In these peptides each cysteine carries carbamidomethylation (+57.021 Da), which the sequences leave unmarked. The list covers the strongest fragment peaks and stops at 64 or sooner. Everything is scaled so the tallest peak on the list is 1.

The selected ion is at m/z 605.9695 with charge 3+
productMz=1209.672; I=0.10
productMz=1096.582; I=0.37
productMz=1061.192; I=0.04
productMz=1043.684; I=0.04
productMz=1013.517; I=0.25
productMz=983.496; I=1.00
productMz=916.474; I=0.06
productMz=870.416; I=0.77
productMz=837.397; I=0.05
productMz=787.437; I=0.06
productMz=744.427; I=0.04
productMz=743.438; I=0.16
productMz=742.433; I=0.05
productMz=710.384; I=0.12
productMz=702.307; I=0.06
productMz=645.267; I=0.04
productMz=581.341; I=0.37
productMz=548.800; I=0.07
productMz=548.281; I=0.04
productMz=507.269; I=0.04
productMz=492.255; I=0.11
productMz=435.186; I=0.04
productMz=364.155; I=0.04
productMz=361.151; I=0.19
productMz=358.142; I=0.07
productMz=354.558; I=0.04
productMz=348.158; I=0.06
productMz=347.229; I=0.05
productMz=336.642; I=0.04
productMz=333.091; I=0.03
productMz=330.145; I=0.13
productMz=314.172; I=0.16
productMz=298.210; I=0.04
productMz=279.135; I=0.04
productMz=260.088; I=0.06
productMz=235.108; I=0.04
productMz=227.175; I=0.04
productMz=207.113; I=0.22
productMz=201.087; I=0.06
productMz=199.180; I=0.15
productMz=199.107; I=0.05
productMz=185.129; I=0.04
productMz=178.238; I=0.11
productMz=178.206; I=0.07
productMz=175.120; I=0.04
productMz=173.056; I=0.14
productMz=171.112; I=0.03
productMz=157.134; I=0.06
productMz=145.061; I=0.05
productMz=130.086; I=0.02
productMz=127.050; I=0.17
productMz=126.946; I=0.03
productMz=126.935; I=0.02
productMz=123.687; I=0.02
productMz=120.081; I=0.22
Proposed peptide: GDSFEALILCEPHSLK
Confidence in the match: near certain
Elemental formula: C80H126N20O26S | Monoisotopic mass: 1814.8873 Da | Bonds covered: 9 of 15 | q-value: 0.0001 | Neutral mass: 1814.887 Da
Fragment assignments: {"imm. F": 120.081, "y1-NH3": 130.086, "a2": 145.061, "AL-CO internal": 157.134, "b2": 173.056, "AL internal": 185.129, "LI-CO internal": 199.180, "EA internal": 201.087, "SF-CO internal": 207.113, "LI internal": 227.175, "SF internal": 235.108, "b3": 260.088, "ALI internal": 298.210, "EAL internal": 314.172, "FEA-H2O internal": 330.145, "y3": 347.229, "FEA internal": 348.158, "SFEA internal": 435.186, "y8²⁺": 492.255, "y9²⁺": 548.800, "y5": 581.341, "b7-H2O": 702.307, "y6": 710.384, "y7": 870.416, "y8": 983.496, "y9": 1096.582, "y10": 1209.672}

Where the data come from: Organisms in this study: Spodoptera frugiperda and Trichoplusia ni. The protease here was trypsin. Fragments with a clear isotope pattern were recalculated as singly charged ions.